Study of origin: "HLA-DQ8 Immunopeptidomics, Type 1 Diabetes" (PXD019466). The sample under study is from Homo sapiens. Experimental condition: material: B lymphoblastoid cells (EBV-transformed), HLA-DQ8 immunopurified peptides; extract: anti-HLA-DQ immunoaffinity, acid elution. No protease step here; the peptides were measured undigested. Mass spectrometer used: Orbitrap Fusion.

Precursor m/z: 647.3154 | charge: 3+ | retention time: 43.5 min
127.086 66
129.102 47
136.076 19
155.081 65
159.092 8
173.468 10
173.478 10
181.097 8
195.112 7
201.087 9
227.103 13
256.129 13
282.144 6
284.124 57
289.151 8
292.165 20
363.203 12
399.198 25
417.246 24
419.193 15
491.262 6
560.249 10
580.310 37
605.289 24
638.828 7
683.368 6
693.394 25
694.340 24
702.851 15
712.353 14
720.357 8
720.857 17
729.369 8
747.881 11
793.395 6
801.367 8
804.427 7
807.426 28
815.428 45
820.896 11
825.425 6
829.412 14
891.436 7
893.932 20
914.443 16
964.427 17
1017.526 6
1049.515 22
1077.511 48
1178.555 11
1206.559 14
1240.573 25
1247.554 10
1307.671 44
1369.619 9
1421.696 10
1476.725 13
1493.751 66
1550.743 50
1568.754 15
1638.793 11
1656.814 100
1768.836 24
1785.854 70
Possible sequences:
1. GPEYWDRNTQIYKAQA, firm
Precursor mass error: +1.0 ppm
Share of listed intensity explained: 54%
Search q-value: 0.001
Source protein: HLA class I histocompatibility antigen, B alpha chain (HLA-B, P01889)
Position in protein: 80-95
Neutral mass: 1938.924 Da
Order taken from the database: G1-P2, D6-T9, A14-A16
Ions assigned: 127.086 a2, 136.076 immonium Y, 155.081 b2, 159.092 immonium W, 201.087 y2-NH3, 227.103 internal PE, 256.129 a3, 282.144 y5-NH3^2, 284.124 b3, 289.151 y3, 292.165 internal YK, 363.203 internal YKA, 417.246 y4, 491.262 internal YKAQ, 560.249 b9^2, 580.310 y5, 693.394 y6, 804.427 y7-NH3, 1247.554 b10, 1307.671 y11, 1476.725 y12-NH3, 1493.751 y12, 1638.793 y13-H2O, 1656.814 y13, 1768.836 y14-NH3, 1785.854 y14